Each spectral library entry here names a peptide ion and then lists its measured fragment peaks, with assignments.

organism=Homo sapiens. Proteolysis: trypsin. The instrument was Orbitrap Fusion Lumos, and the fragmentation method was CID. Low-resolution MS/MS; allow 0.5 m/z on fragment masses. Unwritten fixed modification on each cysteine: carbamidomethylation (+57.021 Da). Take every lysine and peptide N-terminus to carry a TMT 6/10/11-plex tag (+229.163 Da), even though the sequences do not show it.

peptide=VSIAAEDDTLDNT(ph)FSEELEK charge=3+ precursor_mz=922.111
376.3 60 y1
505.4 58 y2
529.2 18 b3
600.3 21 b4
618.3 31 y3
619.4 26
623.4 17
671.2 25 b5 or b11-H2O++
747.3 43 y4
761.1 36 y10++
774.2 17
777.6 17
778.7 58
779.4 32
800.3 24 b6
801.4 22
802.7 53
808.6 21 y11-H2O++
816.4 22
820.1 17
824.2 19
830.1 35
835.5 93
840.4 32
843.5 23
844.2 16
850.7 22
852.6 94 b14-H3PO4++
857.0 33
860.0 16
863.7 32
867.3 24
873.5 100
876.3 41 y5
877.3 17 y5 M+1
878.2 37
895.6 28
897.5 33
898.1 37
899.1 36
901.7 16 b14++
904.1 29
904.9 16
906.1 19
910.4 69
951.7 18
963.4 61 y6
964.5 35 y6 M+1
1025.2 20 b17-H3PO4++
1030.4 23 b8
1073.3 27
1074.3 36 b17++
1110.5 17 y7
1122.1 37
1130.8 59 b18++
1131.6 47
1146.2 18 b19-H3PO4++
1150.9 47
1194.7 20
1195.6 43
1224.4 18
1244.8 83 b10
1252.9 71
1309.3 39
Match probability: 0.85
Runners-up: VSIAAEDDT(ph)LDNTFSEELEK (0.10)

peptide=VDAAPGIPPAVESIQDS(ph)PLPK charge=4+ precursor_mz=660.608
230.3 10
237.2 2
248.3 2
257.3 2
285.2 6
331.4 2
359.3 3
365.2 2
375.5 3
376.3 100 y1
377.5 3 y1 M+1
413.4 3
427.5 9 b7++
431.2 4
473.4 21 y2
474.4 3 y2 M+1
475.9 3
485.3 3
488.3 2
502.3 8
503.3 9
504.3 5
505.3 5
506.3 6
515.3 3 b3
522.6 2
523.4 81
524.5 2
533.4 4
547.3 3
552.4 8
561.2 3
563.7 25
573.4 2
586.1 7
589.3 2
594.9 5
596.4 31
598.3 3 y9-H3PO4++
602.4 2
603.3 2
604.3 2
609.0 5
611.4 6
616.4 2
621.7 3
624.3 21
625.3 11
627.8 6
642.3 15
643.8 11
646.6 3
648.6 3
651.6 6
685.5 2
711.9 2
713.9 2
723.0 4
740.5 8 b6
845.3 9 y13++ or y14-H3PO4++
853.4 32 b7
854.4 7 b7 M+1
894.0 34 y14++
1006.4 2
Match probability: 0.95